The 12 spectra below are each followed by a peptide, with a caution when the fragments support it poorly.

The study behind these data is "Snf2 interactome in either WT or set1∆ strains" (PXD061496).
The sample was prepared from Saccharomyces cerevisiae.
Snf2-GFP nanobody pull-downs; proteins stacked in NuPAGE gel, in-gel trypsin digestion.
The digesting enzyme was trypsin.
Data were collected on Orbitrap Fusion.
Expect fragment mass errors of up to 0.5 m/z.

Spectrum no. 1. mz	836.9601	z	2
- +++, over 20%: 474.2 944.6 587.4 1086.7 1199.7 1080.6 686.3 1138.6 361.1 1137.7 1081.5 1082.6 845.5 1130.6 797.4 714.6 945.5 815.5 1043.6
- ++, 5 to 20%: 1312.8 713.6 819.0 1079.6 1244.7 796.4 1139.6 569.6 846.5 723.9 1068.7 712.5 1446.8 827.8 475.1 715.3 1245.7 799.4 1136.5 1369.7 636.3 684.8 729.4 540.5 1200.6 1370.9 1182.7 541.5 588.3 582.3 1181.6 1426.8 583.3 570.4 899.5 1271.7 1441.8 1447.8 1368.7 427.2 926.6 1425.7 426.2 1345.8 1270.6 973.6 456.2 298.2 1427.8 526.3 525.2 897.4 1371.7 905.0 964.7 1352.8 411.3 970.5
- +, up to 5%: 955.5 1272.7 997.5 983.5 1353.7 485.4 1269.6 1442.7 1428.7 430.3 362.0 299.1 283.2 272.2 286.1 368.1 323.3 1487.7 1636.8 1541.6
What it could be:
  LITTNSVEEVILE(+57.02)R: 0.60
Observed mass: 1671.906 Da
Explained peaks: 361.1: y2, 362.0: y2 M+1, 411.3: b4-H2O, 456.2: y3-H2O, 474.2: y3, 475.1: y3 M+1, 525.2: b5-H2O, 526.3: b5-NH3, 587.4: y4, 588.3: y4 M+1, 686.3: y5, 712.5: b7-NH3, 723.9: y12^2, 729.4: b7, 797.4: y6-H2O, 815.5: y6, 926.6: y7-H2O, 944.6: y7, 945.5: y7 M+1, 970.5: b9-NH3, 1043.6: y8, 1068.7: b10-H2O, 1086.7: b10, 1130.6: y9, 1181.6: b11-H2O, 1182.7: b11-NH3, 1199.7: b11, 1200.6: b11 M+1, 1244.7: y10, 1245.7: y10 M+1, 1312.8: b12, 1345.8: y11, 1446.8: y12, 1447.8: y12 M+1

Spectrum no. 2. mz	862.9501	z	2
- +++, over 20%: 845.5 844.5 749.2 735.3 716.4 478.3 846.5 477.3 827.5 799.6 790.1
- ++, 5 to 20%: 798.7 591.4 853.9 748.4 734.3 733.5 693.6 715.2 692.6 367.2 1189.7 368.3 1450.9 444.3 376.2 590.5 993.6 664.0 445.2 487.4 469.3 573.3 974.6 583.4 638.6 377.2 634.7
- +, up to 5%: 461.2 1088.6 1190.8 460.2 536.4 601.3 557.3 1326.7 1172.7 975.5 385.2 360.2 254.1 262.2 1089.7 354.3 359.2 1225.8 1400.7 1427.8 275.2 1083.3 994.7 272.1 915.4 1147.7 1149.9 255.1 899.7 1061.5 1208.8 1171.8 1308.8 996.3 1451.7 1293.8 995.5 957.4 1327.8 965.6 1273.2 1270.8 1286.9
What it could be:
  LIATHTNLERDE(+57.02)QK: 0.60
  LIATHTNLERD(+57.02)EQK: 0.10
These differ only in where the modification sits.
Observed mass: 1723.886 Da
Explained peaks for the first candidate: 275.2: y2, 444.3: y3-NH3, 461.2: y3, 536.4: b5, 664.0: y10^2, 715.2: y5-NH3, 733.5: b7-H2O, 734.3: b7-NH3, 790.1: b13^2, 853.9: parent-H2O^2, 974.6: y7, 993.6: b9, 994.7: b9 M+1, 1088.6: y8, 1089.7: y8 M+1, 1172.7: y9-NH3, 1189.7: y9, 1190.8: y9 M+1, 1326.7: y10, 1327.8: y10 M+1, 1450.9: b12, 1451.7: b12 M+1

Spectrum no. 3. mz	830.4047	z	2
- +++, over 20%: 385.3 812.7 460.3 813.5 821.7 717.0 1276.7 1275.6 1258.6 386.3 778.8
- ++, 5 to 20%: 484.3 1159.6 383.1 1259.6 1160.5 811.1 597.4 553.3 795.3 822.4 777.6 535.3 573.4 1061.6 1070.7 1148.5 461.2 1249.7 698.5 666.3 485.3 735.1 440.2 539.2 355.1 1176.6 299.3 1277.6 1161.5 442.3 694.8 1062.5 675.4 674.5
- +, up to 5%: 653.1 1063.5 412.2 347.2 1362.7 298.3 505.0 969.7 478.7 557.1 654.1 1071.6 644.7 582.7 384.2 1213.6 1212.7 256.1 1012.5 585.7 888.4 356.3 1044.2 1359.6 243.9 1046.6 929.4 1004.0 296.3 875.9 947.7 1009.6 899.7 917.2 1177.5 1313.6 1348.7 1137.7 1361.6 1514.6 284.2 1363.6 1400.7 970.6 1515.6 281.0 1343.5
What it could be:
  QAM(+15.99)NETS(+27.99)EQLVPIR: 0.85
Modifications: oxidation on M3 and formylation on S7
Elemental formula: C68H114N20O26S
Precursor error: +0.9 ppm
Protein's organism: Saccharomyces cerevisiae
Observed mass: 1658.795 Da
Stretches of unproven order: Q1-M3, N4-E5, S7-Q9, P12-R14
Explained peaks: 347.2: b3, 385.3: y3, 386.3: y3 M+1, 484.3: y4, 573.4: b5-NH3, 597.4: y5, 821.7: parent-H2O^2, 822.4: parent-NH3^2, 969.7: y8, 970.6: y8 M+1, 1070.7: y9, 1071.6: y9 M+1, 1148.5: a10, 1159.6: b10-NH3, 1160.5: b10-NH3 M+1, 1176.6: b10, 1177.5: b10 M+1, 1258.6: b11-NH3, 1259.6: b11-NH3 M+1, 1275.6: b11

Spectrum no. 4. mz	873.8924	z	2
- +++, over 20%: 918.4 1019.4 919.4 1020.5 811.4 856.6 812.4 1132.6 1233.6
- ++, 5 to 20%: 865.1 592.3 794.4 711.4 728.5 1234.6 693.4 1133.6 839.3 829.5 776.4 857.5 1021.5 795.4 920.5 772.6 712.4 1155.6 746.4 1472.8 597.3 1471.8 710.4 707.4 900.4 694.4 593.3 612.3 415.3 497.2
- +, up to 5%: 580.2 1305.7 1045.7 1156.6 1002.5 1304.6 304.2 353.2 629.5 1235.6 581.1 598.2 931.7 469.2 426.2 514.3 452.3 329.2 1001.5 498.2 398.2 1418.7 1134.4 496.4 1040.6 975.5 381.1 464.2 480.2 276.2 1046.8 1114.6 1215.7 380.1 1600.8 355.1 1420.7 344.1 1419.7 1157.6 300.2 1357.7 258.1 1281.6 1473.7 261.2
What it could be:
  VN(+0.98)NNATLTPNDSNDEK: 0.65
  VNN(+0.98)NATLTPNDSNDEK: 0.30
These differ only in where the modification sits.
Protein's organism: Saccharomyces cerevisiae
Observed mass: 1745.770 Da
Explained peaks for the first candidate: 276.2: y2, 329.2: b3, 415.3: a4, 426.2: b4-NH3, 496.4: b5-H2O, 497.2: b5-NH3, 514.3: b5, 592.3: y5, 593.3: y5 M+1, 597.3: b6-H2O, 707.4: y6, 710.4: b7-H2O, 711.4: b7-NH3, 712.4: b7-NH3 M+1, 728.5: b7, 811.4: b8-H2O, 829.5: b8, 865.1: parent-H2O^2, 900.4: y8-H2O, 918.4: y8, 919.4: y8 M+1, 1001.5: y9-H2O, 1002.5: y9-NH3, 1019.4: y9, 1020.5: y9 M+1, 1040.6: b10, 1114.6: y10-H2O, 1132.6: y10, 1133.6: y10 M+1, 1155.6: b11, 1156.6: b11 M+1, 1233.6: y11, 1234.6: y11 M+1, 1304.6: y12, 1418.7: y13, 1419.7: y13 M+1, 1471.8: b14, 1472.8: b14 M+1, 1600.8: b15

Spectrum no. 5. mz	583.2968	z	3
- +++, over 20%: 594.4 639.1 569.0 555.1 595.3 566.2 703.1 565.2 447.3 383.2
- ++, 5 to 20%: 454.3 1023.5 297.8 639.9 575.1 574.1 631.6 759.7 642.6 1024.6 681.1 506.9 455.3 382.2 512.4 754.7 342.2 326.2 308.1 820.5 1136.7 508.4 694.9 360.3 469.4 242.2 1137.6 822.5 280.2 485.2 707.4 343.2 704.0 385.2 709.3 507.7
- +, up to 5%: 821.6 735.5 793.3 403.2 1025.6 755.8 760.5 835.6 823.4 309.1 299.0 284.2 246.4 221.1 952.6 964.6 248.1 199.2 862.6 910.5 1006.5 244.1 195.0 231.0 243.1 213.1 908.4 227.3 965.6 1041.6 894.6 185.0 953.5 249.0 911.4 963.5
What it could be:
  ETLQDFH(+57.02)LIFSNAR: 0.70
  ETLQD(+57.02)FHLIFSNAR: 0.05
These differ only in where the modification sits.
Observed mass: 1746.869 Da
Explained peaks for the first candidate: 297.8: y5^2, 326.2: b3-H2O, 342.2: y3-H2O, 360.3: y3, 447.3: y4, 454.3: b4-H2O, 506.9: y12^3, 512.4: b8-H2O^2, 569.0: b9-H2O^2, 594.4: y5, 595.3: y5 M+1, 639.1: y10^2, 642.6: b10-H2O^2, 694.9: b11^2, 703.1: y11^2, 707.4: y6, 759.7: y12^2, 820.5: y7, 821.6: y7 M+1, 1023.5: b8-H2O, 1024.6: b8-H2O M+1

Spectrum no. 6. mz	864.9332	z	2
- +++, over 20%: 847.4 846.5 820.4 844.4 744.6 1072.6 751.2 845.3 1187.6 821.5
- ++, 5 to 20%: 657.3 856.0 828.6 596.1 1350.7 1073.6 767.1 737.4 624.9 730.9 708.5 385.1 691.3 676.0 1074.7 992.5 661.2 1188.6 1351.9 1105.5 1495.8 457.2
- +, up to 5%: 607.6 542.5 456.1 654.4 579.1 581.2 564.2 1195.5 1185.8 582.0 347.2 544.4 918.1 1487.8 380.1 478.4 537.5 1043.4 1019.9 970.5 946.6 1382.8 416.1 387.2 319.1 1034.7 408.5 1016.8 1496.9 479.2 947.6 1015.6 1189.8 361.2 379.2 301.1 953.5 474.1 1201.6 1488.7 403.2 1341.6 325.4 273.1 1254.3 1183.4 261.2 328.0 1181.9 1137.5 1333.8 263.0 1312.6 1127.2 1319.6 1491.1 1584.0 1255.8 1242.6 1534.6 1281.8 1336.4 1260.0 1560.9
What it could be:
  LKHYN(+0.98)GYDINYISK: 0.99
Modifications: deamidation on N5
Elemental formula: C80H117N19O24
Precursor error: -0.0 ppm
Protein's organism: Saccharomyces cerevisiae
Observed mass: 1727.852 Da
Stretches of unproven order: L1-K2, Y7-D8, N10-Y11, S13-K14
Explained peaks: 347.2: y3, 361.2: b3-H2O, 379.2: b3, 542.5: b4, 657.3: b5, 737.4: y6, 744.6: y12^2, 856.0: parent-H2O^2, 992.5: b8, 1015.6: y8, 1072.6: y9, 1073.6: y9 M+1, 1105.5: b9, 1187.6: y10, 1188.6: y10 M+1, 1201.6: b10-H2O, 1350.7: y11, 1382.8: b11, 1487.8: y12, 1488.7: y12 M+1, 1495.8: b12, 1496.9: b12 M+1

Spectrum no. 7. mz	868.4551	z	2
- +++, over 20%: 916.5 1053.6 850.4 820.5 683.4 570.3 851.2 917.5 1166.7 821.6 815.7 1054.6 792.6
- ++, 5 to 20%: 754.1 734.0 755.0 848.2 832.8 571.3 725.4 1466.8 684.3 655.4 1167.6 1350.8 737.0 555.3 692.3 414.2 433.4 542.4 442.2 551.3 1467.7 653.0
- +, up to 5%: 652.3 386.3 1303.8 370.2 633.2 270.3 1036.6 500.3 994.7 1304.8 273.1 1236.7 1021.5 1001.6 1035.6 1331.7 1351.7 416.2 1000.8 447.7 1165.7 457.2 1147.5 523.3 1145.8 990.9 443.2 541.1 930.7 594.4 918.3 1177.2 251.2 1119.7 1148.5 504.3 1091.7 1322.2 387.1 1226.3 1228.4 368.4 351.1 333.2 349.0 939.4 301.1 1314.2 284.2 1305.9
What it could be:
  (+57.02)-VIYHLHPTFANPNR: 0.75
Observed mass: 1734.896 Da
Explained peaks: 270.3: b2, 386.3: y3, 387.1: y3 M+1, 416.2: b3-NH3, 433.4: b3, 500.3: y4, 542.4: a4, 570.3: b4, 571.3: y5, 652.3: y11^2, 655.4: a5, 683.4: b5, 684.3: b5 M+1, 734.0: y12^2, 792.6: a6, 820.5: b6, 821.6: b6 M+1, 916.5: y8, 1001.6: b8-NH3, 1035.6: y9-H2O, 1036.6: y9-NH3, 1053.6: y9, 1054.6: y9 M+1, 1165.7: b9, 1166.7: y10, 1167.6: y10 M+1, 1236.7: b10, 1303.8: y11, 1304.8: y11 M+1, 1350.8: b11, 1351.7: b11 M+1, 1466.8: y12, 1467.7: y12 M+1

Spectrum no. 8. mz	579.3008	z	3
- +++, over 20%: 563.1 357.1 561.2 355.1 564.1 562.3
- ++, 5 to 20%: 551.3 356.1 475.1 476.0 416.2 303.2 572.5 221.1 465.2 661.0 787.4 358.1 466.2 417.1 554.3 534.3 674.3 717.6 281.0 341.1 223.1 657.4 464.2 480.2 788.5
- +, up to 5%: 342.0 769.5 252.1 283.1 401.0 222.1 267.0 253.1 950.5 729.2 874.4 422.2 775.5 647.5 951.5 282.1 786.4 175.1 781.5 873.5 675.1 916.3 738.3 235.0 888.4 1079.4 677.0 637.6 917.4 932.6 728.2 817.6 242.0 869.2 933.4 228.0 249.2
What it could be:
  (+57.02)-ADTDTLLYEQIIQR: 0.30
  ADTD(+57.02)TLLYEQIIQR: 0.30
  AD(+57.02)TDTLLYEQIIQR: 0.10
These differ only in where the modification sits.
Observed mass: 1734.881 Da
Explained peaks for the first candidate: 175.1: y1, 303.2: y2, 416.2: y3, 561.2: b5, 657.4: y5, 661.0: b11^2, 674.3: b6, 781.5: b13^2, 786.4: y6, 787.4: b7, 788.5: b7 M+1, 950.5: b8

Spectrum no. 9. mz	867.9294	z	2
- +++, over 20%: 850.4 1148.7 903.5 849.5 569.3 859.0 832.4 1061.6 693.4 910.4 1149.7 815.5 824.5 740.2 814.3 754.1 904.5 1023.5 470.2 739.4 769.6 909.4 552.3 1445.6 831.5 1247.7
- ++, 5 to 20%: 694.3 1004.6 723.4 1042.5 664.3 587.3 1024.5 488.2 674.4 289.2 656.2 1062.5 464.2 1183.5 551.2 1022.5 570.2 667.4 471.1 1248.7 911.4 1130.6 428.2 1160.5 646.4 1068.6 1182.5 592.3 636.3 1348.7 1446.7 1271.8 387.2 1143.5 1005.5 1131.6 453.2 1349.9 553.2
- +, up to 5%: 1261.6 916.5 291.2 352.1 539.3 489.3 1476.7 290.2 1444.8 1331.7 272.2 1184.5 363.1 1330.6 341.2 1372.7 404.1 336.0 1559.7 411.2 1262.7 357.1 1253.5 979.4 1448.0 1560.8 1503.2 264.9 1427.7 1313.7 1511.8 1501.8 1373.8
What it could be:
  (+57.02)-NSQTVSGTPITQTESK: 0.70
Observed mass: 1733.844 Da
Explained peaks: 363.1: y3, 387.2: b3, 464.2: y4, 470.2: b4-H2O, 471.1: b4-H2O M+1, 488.2: b4, 489.3: b4 M+1, 569.3: b5-H2O, 587.3: b5, 592.3: y5, 646.4: a6, 656.2: b6-H2O, 674.4: b6, 693.4: y6, 694.3: y6 M+1, 739.4: y14^2, 814.3: b8-H2O, 832.4: b8, 859.0: parent-H2O^2, 903.5: y8, 904.5: y8 M+1, 1004.6: y9, 1005.5: y9 M+1, 1042.5: b10, 1061.6: y10, 1062.5: y10 M+1, 1130.6: y11-H2O, 1143.5: b11, 1148.7: y11, 1149.7: y11 M+1, 1247.7: y12, 1248.7: y12 M+1, 1330.6: y13-H2O, 1331.7: y13-NH3, 1348.7: y13, 1349.9: y13 M+1, 1372.7: b13, 1373.8: b13 M+1, 1476.7: y14, 1501.8: b14

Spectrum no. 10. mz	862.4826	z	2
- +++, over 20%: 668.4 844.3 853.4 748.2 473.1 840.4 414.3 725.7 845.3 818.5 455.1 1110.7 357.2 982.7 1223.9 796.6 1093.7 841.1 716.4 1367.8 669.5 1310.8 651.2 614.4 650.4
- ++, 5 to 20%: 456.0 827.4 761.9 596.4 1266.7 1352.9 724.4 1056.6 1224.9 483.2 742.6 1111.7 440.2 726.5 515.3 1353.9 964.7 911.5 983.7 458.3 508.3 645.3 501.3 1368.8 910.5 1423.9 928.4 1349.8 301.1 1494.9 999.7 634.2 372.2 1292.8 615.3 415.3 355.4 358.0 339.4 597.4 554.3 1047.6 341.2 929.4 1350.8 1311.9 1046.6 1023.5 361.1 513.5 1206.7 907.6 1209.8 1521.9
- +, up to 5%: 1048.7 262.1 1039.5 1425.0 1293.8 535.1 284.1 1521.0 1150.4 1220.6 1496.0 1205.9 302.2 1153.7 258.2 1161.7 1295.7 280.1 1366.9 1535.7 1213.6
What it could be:
  TQAAELQE(+57.02)KPLTPLK: 0.75
Observed mass: 1722.951 Da
Explained peaks: 284.1: b3-NH3, 301.1: b3, 339.4: y3-H2O, 357.2: y3, 372.2: b4, 458.3: y4, 483.2: b5-H2O, 501.3: b5, 596.4: b6-H2O, 614.4: b6, 615.3: b6 M+1, 668.4: y6, 669.5: y6 M+1, 724.4: b7-H2O, 748.2: y13^2, 796.6: y7, 853.4: parent-H2O^2, 910.5: b8-H2O, 911.5: b8-NH3, 928.4: b8, 929.4: b8 M+1, 964.7: y8-H2O, 982.7: y8, 983.7: y8 M+1, 1039.5: b9-NH3, 1056.6: b9, 1093.7: y9-NH3, 1110.7: y9, 1111.7: y9 M+1, 1153.7: b10, 1205.9: y10-H2O, 1206.7: y10-NH3, 1223.9: y10, 1224.9: y10 M+1, 1266.7: b11, 1349.8: b12-H2O, 1352.9: y11, 1353.9: y11 M+1, 1367.8: b12, 1368.8: b12 M+1, 1423.9: y12, 1425.0: y12 M+1, 1494.9: y13, 1496.0: y13 M+1

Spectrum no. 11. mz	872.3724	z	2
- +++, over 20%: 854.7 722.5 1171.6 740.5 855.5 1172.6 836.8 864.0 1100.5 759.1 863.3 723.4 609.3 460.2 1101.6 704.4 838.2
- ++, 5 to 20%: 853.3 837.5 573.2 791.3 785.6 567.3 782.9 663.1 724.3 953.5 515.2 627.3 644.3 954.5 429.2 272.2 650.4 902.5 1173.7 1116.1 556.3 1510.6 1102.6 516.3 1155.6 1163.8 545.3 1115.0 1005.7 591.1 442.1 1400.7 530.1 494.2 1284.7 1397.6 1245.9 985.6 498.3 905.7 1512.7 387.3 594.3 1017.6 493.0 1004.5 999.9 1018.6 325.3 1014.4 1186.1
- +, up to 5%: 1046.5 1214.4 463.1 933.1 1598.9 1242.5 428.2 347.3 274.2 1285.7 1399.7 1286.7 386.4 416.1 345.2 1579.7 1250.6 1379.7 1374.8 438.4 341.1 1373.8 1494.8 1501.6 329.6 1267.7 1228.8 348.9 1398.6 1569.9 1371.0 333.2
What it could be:
  AD(+57.02)TDLAM(+15.99)NDDDFLSK: 0.50
  (+57.02)-ADTDLAM(+15.99)NDDDFLSK: 0.15
  ADTD(+57.02)LAM(+15.99)NDDDFLSK: 0.05
These differ only in where the modification sits.
Observed mass: 1742.730 Da
Explained peaks for the first candidate: 345.2: b3, 347.3: y3, 442.1: b4-H2O, 460.2: b4, 494.2: y4, 545.3: a5, 573.2: b5, 609.3: y5, 627.3: b6-NH3, 644.3: b6, 724.3: y6, 791.3: b7, 836.8: y14^2, 863.3: parent-H2O^2, 953.5: y8, 1100.5: y9, 1101.6: y9 M+1, 1171.6: y10, 1172.6: y10 M+1, 1250.6: b11, 1267.7: y11-NH3, 1284.7: y11, 1285.7: y11 M+1, 1397.6: b12, 1398.6: b12 M+1, 1399.7: y12, 1510.6: b13, 1579.7: b14-H2O

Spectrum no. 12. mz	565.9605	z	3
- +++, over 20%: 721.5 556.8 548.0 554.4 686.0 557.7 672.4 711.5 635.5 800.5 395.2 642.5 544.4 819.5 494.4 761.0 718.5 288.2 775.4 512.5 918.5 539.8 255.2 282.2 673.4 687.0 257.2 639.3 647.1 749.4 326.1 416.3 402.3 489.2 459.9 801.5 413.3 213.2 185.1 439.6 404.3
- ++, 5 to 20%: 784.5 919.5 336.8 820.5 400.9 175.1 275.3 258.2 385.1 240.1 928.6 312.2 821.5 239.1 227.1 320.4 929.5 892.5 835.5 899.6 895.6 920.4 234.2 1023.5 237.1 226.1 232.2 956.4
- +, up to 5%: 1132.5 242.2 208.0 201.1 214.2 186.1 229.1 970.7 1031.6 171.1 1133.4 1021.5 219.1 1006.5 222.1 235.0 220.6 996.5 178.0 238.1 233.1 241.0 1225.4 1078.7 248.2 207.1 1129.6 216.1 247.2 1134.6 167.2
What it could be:
  (+27.99)-LIATHTNLERDEQK: 0.80
Observed mass: 1694.860 Da
Explained peaks: 227.1: a2, 237.1: b2-H2O, 255.2: b2, 257.2: y2-H2O, 275.3: y2, 326.1: b3, 404.3: y3, 635.5: y10^2, 647.1: b11^2, 686.0: y11^2, 711.5: b12^2, 721.5: y12^2, 775.4: b13^2, 892.5: b8, 1021.5: b9, 1031.6: y8, 1132.5: y9, 1133.4: y9 M+1